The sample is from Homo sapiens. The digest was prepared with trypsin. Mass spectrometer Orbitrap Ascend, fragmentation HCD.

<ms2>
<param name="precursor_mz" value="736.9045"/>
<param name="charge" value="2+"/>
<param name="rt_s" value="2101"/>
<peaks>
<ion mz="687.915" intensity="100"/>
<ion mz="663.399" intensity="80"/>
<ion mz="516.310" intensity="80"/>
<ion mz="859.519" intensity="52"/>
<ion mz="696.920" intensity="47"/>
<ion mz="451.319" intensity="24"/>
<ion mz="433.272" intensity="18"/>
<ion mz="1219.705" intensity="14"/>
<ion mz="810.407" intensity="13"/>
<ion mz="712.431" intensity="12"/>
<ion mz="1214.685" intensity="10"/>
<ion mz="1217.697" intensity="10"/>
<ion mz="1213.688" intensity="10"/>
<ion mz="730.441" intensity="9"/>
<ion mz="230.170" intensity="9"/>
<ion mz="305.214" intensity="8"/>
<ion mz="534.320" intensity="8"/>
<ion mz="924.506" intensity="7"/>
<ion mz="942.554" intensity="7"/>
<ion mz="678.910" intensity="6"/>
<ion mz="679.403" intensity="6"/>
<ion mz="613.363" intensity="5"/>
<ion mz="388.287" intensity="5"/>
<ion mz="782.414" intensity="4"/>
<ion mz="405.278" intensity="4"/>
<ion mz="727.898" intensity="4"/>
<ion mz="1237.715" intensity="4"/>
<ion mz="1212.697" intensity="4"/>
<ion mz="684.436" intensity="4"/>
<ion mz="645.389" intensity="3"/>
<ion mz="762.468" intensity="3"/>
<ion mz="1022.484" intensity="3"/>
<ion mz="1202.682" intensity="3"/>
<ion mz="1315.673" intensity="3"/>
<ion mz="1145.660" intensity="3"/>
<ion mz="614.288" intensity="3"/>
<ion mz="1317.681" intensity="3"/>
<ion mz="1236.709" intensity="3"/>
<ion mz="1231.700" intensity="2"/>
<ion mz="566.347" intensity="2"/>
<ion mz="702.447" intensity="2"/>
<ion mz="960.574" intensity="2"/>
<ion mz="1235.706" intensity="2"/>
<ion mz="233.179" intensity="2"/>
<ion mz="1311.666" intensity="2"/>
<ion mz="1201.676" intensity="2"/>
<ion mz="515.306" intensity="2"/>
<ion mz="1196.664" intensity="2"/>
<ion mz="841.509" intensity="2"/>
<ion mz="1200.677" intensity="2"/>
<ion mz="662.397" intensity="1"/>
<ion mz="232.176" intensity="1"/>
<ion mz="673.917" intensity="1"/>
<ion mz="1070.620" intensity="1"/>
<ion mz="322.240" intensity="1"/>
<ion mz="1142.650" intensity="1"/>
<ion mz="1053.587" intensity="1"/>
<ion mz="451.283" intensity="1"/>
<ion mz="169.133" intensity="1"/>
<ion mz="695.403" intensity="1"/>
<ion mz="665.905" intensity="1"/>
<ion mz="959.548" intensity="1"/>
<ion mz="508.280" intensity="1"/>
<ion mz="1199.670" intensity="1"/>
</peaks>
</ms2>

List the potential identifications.
* (tmtpro)-QT(ph)PVPDK(tmtpro), 0.99

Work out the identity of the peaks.
305.214  intact tag
405.278  a1
433.272  b1
451.319  y1
516.310  b2-H3PO4
566.347  y2
613.363  b3-H3PO4
614.288  b2
645.389  y3-H2O
663.399  y3
687.915  parent-H3PO4++
712.431  b4-H3PO4
727.898  parent-H2O++
762.468  y4
782.414  a4
810.407  b4
841.509  y5-H2O
859.519  y5
924.506  b6-H3PO4
942.554  y6-H3PO4
1022.484  b6

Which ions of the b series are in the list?
b1, b2, b4 and b6.